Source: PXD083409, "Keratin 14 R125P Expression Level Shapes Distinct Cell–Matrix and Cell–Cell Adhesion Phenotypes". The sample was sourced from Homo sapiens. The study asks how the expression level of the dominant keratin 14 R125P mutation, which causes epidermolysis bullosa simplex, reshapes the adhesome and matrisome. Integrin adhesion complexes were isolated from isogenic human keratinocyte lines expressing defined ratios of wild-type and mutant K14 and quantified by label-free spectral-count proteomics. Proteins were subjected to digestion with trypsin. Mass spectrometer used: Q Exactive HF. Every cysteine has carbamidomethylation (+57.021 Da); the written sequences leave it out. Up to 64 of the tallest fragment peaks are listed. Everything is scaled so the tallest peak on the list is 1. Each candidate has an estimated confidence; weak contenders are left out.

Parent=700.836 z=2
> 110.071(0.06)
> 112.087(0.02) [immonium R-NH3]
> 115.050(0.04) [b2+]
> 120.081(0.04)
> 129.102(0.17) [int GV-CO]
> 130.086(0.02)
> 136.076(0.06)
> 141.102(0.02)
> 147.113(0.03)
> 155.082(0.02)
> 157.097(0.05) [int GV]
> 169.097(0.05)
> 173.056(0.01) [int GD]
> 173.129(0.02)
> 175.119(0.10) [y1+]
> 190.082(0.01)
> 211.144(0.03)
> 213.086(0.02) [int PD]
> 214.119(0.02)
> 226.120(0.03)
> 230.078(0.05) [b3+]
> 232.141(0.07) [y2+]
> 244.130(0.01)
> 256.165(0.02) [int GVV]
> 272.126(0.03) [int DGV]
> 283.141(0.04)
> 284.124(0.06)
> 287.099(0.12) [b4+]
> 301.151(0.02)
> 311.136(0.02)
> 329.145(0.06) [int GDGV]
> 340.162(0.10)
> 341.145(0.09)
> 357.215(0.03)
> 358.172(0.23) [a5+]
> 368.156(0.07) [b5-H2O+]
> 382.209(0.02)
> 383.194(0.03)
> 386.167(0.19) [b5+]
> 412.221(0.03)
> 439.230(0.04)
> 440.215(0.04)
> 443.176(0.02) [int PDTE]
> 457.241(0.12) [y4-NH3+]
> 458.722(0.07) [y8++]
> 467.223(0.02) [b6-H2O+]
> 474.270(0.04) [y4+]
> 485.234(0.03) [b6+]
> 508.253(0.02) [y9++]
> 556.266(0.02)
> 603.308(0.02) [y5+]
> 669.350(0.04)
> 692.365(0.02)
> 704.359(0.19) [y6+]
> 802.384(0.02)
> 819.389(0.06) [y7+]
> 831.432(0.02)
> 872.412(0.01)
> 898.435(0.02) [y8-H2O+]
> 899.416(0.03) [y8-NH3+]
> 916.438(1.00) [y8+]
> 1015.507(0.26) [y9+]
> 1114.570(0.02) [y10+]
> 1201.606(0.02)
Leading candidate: GGDGVVPDTELEGR
Est. probability: 0.99
Competing matches: nothing close
Calculated monoisotopic mass: 1399.6579 Da
Explained intensity: 75%
Measured neutral mass: 1399.657 Da
Peptide ends: one end was not made by the enzyme